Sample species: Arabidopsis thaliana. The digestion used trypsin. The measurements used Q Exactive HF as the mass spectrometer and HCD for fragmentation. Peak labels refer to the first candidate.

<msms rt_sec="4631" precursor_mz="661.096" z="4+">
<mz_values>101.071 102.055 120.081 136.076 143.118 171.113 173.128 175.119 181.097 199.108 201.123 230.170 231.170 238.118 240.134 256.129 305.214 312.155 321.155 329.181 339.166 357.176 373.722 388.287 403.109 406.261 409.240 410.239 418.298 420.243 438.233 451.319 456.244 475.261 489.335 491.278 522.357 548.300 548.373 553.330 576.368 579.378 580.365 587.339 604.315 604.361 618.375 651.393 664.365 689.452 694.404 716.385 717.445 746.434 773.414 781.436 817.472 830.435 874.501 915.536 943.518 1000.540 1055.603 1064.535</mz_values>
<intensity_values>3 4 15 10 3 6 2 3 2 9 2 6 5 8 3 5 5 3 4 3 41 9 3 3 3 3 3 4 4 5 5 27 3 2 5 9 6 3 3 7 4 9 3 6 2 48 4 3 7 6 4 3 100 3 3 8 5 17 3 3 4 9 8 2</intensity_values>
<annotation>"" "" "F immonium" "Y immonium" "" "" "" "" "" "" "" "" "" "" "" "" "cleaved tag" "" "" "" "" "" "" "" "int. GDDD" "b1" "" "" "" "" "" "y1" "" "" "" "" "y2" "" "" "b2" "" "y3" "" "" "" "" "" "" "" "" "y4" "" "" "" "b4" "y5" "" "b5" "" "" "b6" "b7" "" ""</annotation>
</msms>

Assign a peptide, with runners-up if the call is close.
(+304.21)-TFYGGLGIGDDDVFVSDGAK(+304.21)
Posterior probability: 0.99
Could also be: nothing close
Probable co-eluting peptide: (+304.21)-LAEQAVAFELEATQR, charge 3, m/z 660.69; its peaks: y1 175.119, y4 475.261, b2 489.335, b3 618.375, b4 746.434, b5 817.472, y9 1064.535